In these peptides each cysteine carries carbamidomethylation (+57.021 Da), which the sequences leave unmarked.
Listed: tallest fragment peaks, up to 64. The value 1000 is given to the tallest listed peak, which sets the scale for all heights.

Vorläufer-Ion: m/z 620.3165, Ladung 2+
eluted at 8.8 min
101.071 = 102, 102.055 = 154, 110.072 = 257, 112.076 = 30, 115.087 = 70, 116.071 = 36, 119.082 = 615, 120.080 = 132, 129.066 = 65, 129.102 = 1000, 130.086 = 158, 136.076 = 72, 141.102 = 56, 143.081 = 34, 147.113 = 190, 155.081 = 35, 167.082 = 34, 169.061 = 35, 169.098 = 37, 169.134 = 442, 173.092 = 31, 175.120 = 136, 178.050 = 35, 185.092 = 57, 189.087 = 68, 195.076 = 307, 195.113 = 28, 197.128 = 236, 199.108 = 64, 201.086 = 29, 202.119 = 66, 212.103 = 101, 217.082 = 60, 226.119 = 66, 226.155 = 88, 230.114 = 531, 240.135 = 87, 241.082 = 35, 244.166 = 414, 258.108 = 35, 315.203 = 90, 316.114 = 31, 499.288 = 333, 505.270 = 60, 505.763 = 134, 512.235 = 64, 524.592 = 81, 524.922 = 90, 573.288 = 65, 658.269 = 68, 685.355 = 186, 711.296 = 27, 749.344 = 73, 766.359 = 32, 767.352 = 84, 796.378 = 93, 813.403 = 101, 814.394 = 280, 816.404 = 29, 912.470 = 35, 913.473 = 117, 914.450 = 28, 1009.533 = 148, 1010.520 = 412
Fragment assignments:
147.113  y1 +K
244.166  y2 +P
315.203  y3 +A
499.288  y5 +PS
685.355  y7 +GE
814.394  y8 +Q[+0.9840]
913.473  y9 +V
1010.520  y10 +P
505.763  y10²⁺
230.114  b2 +TQ
129.102  y1-H2O
130.086  y1-NH3
226.155  y2-H2O
796.378  y8-H2O
212.103  b2-H2O
202.119  a2
316.114  internal Q[+0.9840]GE
512.235  internal PVQ[+0.9840]GE
101.071  Q immonium
102.055  E immonium
Assignment: TQPVQ[+0.9840]GEPSAPK
Est. probability: 99%
Competing matches: none in contention
PTMs: deamidation on Q5
Calculated mass: 1238.6143 Da
Precursor mass error: +3.4 ppm
Bonds covered: 8 of 11
Protein's organism: Homo sapiens
Precursor neutral mass: 1238.618 Da

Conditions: Derived from Homo sapiens. Conditions of this sample: run type: fraction series; material: post-mortem brain tissue; clinical group: dementia; fraction: ERLIC fraction 11. Cleavage enzyme: trypsin. Spectra were acquired by HCD fragmentation.